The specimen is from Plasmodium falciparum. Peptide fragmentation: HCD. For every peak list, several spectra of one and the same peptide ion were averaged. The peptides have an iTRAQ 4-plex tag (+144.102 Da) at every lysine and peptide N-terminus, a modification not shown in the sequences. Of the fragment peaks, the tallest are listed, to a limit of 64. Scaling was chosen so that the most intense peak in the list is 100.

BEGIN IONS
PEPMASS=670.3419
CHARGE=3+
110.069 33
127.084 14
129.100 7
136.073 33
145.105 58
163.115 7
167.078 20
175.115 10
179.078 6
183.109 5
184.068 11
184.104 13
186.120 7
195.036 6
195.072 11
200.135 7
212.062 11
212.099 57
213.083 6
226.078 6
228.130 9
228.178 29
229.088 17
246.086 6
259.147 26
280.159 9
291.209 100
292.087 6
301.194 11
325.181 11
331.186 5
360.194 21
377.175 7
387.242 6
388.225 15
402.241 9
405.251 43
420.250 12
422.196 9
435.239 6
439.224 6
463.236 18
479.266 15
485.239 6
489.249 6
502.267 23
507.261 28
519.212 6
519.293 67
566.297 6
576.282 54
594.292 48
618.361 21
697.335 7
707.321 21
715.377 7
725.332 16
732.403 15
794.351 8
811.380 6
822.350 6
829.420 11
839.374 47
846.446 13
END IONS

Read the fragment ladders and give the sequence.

The precursor is at m/z 670.3419, its charge is 3+, and its neutral mass is 2008.004 Da.

y series, C-terminal residue first, counted from water plus a proton (19.018):
y1 291.209: +272.191 = K(+144.10)
y2 405.251: +114.042 = N
y3 519.293: +114.042 = N
y4 618.361: +99.068 = V
y5 732.403: +114.042 = N
y6 846.446: +114.043 = N
Taking the last y ion from MH+ leaves 1162.57 = residues left unassigned

b ladder as read from the N-terminus, with a proton (1.007) as the base:
b1 259.147: +258.140 = N with the terminal +144.10
b2 360.194: +101.047 = T
b3 507.261: +147.067 = F
b4 594.292: +87.031 = S
b5 725.332: +131.040 = M
b6 839.374: +114.042 = N

From b 839.374, y 846.446 and the neutral mass: 324.20 = residues left unassigned

From these steps alone: NTFSMN(324.20 Da)NNVNNK.

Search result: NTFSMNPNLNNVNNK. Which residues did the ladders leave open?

PNL accounts for the 324.20 gap (calc. 324.180).
Calculated mass 2008.004 Da; observed 2008.004 Da.

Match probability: 99%
Peak assignments: 291.209 y1 | 519.293 y3 | 145.105 cleaved tag | 212.099 internal NP | 576.282 b4-H2O | 594.292 b4 | 839.374 b6 | 405.251 y2 | 507.261 b3 | 259.147 b1 | 502.267 y3-NH3 | 707.321 b5-H2O | 618.361 y4 | 360.194 b2 | 229.088 internal NN | 725.332 b5 | 479.266 a3 | 732.403 y5 | 388.225 y2-NH3 | 846.446 y6 | 184.104 internal NP-CO | 325.181 internal PNL | 829.420 y6-NH3 | 228.130 internal NL | 715.377 y5-NH3 | 200.135 internal NL-CO | 697.335 a5 | 246.086 internal MN | 811.380 a6 | 566.297 a4 | 439.224 internal NPNL | 489.249 b3-H2O | 822.350 b6-NH3 | 387.242 y2-H2O